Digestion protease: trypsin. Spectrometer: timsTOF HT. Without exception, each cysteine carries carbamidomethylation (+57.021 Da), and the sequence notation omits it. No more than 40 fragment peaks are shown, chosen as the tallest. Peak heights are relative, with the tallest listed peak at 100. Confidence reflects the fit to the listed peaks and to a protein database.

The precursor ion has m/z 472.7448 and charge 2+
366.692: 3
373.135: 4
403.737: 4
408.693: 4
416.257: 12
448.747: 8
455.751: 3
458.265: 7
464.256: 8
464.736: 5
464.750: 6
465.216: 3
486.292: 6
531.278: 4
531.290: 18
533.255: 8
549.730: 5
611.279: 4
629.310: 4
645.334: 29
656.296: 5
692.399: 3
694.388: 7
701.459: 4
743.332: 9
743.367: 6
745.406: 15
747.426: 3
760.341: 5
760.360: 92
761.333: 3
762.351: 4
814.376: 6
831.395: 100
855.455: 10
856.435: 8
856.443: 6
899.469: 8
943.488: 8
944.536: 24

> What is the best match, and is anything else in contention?
1) LADNDQLR, 0.99

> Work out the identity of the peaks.
y7 = 831.40; y6 = 760.36; y5 = 645.33; y4 = 531.29; y6-NH3 = 743.33; y7-NH3 = 814.38

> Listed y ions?
y4, y5, y6 and y7.